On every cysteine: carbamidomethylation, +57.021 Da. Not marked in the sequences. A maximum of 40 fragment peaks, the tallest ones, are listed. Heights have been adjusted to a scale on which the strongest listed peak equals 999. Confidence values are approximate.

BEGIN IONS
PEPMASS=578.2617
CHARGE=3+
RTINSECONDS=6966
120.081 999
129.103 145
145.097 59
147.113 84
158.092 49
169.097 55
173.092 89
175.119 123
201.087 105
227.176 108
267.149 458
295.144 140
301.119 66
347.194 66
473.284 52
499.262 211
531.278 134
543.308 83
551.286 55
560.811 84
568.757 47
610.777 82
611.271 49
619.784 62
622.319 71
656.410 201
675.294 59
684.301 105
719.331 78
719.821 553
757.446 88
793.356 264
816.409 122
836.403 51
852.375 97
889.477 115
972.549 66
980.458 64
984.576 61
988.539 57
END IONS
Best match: FFAEEEKN[Deamidated]DAGFAEK - secure, 98%
Bonds covered: 10 of 14; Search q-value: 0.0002; Neutral mass: 1731.763 Da; Order not shown by the fragments: N8-D9, G11-F12, A13-E14
Annotated peaks: {"120.081": "immonium F", "719.821": "y13^2", "267.149": "a2", "793.356": "y14^2", "129.103": "y1-H2O", "295.144": "b2", "684.301": "y12^2", "201.087": "int(AE)", "852.375": "y8", "173.092": "int(AE-CO)", "147.113": "y1", "610.777": "y11-H2O^2", "719.331": "y7-H2O", "622.319": "y6", "347.194": "y3", "980.458": "y9", "619.784": "y11^2", "675.294": "y12-H2O^2", "551.286": "y5", "611.271": "y11-NH3^2"}

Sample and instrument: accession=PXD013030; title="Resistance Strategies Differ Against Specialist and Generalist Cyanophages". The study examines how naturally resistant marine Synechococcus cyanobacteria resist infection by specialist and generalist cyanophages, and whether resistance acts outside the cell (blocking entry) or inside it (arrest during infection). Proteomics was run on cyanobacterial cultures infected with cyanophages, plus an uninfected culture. The sample: organism: Synechococcus; treatment: cyanophage infection. Proteolysis: trypsin. The fragmentation method was HCD, and the measurements were made on Q Exactive.